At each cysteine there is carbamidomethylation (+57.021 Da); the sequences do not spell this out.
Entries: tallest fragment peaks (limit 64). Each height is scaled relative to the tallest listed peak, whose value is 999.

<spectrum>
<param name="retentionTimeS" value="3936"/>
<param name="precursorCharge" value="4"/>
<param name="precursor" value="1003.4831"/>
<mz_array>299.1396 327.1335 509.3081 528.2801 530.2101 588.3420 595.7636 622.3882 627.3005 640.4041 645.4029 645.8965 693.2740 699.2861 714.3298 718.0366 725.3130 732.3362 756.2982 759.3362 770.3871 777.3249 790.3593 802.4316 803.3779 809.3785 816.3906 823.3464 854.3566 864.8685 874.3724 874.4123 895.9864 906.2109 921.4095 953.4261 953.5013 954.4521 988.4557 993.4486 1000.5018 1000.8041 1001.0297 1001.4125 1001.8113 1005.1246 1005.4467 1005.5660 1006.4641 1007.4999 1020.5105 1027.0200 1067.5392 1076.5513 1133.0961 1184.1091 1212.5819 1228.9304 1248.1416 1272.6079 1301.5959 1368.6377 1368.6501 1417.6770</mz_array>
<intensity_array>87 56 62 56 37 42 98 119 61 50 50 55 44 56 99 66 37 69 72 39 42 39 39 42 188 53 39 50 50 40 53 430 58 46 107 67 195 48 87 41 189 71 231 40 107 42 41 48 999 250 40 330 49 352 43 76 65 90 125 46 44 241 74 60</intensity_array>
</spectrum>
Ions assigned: 645.4029 = y11(2+), 895.9864 = y15(2+), 953.5013 = y16(2+) +D, 1027.0200 = y17(2+) +M[Oxidation], 1076.5513 = y18(2+) +V, 718.0366 = y18(3+), 1133.0961 = y19(2+) +L, 1248.1416 = y21(2+) +ET, 1228.9304 = y32(3+), 327.1335 = b2 +YY, 725.3130 = b6, 854.3566 = b7 +E, 953.4261 = b8 +V, 1067.5392 = y18-H2O(2+), 299.1396 = a2, 627.3005 = PTAEEV internal
Possible peptides: {"YYPTAEEVYGEDVETLVM[Oxidation]DEDEQPLEQPIIKPVR": "90%"}
Chemical formula: C178H272N40O63S
Precursor mass error: +0.1 ppm
Matched intensity: 26%
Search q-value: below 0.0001
Neutral mass: 4009.903 Da

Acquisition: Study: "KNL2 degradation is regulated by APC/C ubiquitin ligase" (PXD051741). The sample material stems from Arabidopsis thaliana. The protein sample was treated with trypsin for digestion. Acquired on maXis.